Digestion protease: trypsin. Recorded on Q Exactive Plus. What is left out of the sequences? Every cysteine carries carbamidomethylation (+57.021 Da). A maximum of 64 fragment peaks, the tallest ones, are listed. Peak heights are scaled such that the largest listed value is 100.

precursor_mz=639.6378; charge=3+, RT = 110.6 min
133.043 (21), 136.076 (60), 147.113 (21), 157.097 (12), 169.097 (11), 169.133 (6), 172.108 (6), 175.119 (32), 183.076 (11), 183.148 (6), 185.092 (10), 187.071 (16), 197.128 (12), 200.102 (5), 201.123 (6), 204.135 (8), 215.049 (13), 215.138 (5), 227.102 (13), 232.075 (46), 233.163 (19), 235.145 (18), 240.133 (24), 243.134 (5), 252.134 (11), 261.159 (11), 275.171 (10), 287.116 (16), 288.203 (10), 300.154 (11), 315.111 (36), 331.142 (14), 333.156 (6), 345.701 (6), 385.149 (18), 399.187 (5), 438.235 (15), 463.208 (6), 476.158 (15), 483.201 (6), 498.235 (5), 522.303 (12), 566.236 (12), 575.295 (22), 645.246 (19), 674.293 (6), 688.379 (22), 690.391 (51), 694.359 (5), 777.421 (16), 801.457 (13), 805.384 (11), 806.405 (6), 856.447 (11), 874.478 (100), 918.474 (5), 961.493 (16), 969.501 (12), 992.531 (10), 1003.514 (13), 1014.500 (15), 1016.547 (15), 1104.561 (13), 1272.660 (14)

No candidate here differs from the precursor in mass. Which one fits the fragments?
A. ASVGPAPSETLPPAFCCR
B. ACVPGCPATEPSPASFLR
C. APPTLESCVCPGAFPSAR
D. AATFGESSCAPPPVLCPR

B, sequence ACVPGCPATEPSPASFLR. Matches (b and y ions) = 1 for A, 13 for B, 2 for C and 1 for D.

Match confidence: high, 99%
Peaks accounted for: 175.119 y1, 288.203 y2, 522.303 y4, 690.391 y6, 345.701 y6++, 777.421 y7, 874.478 y8, 1003.514 y9, 1104.561 y10, 1272.660 y12, 232.075 b2, 331.142 b3, 645.246 b6, 315.111 internal-PGC, 399.187 internal-PATE, 483.201 internal-PGCPA, 133.043 imm C(cam)